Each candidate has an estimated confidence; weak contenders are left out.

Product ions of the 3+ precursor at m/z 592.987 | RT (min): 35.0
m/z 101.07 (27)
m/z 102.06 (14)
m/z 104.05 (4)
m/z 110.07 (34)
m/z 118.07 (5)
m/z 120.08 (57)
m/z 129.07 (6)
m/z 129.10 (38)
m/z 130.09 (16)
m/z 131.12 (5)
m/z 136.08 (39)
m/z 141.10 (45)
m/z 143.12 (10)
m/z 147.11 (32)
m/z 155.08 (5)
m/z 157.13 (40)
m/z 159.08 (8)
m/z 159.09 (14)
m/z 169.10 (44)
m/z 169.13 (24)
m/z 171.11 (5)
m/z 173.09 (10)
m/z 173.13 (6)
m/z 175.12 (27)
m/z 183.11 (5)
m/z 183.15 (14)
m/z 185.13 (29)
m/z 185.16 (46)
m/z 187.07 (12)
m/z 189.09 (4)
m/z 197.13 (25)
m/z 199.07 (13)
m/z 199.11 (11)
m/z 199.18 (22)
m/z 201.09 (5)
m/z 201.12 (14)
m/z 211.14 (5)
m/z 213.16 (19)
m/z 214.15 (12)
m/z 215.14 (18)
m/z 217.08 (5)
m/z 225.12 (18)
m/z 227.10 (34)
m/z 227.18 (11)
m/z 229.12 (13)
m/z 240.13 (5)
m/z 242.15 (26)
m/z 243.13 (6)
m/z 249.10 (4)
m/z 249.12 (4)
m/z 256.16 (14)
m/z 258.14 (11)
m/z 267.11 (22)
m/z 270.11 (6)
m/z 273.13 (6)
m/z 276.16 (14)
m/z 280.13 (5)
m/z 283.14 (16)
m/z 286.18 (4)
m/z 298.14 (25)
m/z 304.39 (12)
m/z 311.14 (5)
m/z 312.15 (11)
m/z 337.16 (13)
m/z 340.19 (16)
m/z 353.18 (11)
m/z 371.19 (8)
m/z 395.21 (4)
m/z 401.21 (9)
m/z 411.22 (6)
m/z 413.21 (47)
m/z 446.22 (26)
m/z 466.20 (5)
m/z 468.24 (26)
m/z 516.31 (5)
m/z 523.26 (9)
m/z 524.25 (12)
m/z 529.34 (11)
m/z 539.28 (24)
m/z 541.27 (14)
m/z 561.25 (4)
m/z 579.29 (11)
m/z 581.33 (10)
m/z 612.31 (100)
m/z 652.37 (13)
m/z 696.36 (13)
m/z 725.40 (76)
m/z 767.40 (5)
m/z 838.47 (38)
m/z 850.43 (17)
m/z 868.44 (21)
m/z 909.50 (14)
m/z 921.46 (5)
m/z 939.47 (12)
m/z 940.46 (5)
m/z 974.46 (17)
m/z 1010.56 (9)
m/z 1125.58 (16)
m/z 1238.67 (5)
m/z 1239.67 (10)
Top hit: APEIQIDTALIAQHEK, probability 98%
Theoretical neutral mass: 1775.9418 Da; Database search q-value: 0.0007; Measured neutral mass: 1775.939 Da
Labelled peaks: 101.07 -> Imm-Q, 102.06 -> Imm-E, 110.07 -> Imm-H, 129.10 -> y1-18, 130.09 -> y1-17, 141.10 -> a2, 147.11 -> y1, 169.10 -> b2, 258.14 -> y2-18, 276.16 -> y2, 280.13 -> b3-18, 286.18 -> int(TAL), 298.14 -> b3, 337.16 -> int(AQH), 340.19 -> int(PEI), 353.18 -> int(EIQ-18), 371.19 -> int(EIQ), 395.21 -> y3-18, 411.22 -> b4, 413.21 -> y3, 466.20 -> int(AQHE), 468.24 -> int(PEIQ), 523.26 -> y4-18, 524.25 -> y4-17, 539.28 -> b5, 541.27 -> y4, 581.33 -> int(PEIQI), 612.31 -> y5, 652.37 -> b6, 696.36 -> int(PEIQID), 725.40 -> y6, 767.40 -> b7, 838.47 -> y7, 850.43 -> b8-18, 868.44 -> b8, 909.50 -> y8, 921.46 -> b9-18, 939.47 -> b9, 1010.56 -> y9, 1125.58 -> y10, 1238.67 -> y11

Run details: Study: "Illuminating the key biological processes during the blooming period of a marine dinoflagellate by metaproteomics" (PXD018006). Sample origin: Prorocentrum donghaiense. Sample conditions: material: cells (field phytoplankton); setting: coastal sea, dinoflagellate bloom area; extract: tryptic peptides, high-pH reversed-phase fraction. Proteins were subjected to digestion with trypsin. Fragmentation by HCD; spectra measured on Q Exactive HF.